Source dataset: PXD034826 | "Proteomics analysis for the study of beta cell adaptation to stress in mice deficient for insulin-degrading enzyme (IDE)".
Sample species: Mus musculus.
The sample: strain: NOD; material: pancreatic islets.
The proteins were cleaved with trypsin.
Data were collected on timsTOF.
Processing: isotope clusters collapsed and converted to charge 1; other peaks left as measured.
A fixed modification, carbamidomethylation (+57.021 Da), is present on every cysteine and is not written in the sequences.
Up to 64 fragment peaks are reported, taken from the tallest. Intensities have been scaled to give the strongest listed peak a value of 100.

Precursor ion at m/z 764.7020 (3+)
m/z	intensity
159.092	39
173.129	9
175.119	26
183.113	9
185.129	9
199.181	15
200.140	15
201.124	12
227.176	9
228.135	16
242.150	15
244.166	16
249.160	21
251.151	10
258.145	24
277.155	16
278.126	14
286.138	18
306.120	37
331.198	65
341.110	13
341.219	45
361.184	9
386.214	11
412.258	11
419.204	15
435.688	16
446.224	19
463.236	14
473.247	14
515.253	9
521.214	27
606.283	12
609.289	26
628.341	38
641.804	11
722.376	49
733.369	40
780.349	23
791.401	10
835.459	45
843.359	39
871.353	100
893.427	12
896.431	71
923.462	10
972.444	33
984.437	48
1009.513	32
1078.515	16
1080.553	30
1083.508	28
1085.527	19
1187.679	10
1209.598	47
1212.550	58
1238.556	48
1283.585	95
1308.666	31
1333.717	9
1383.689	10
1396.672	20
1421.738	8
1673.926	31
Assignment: no reliable match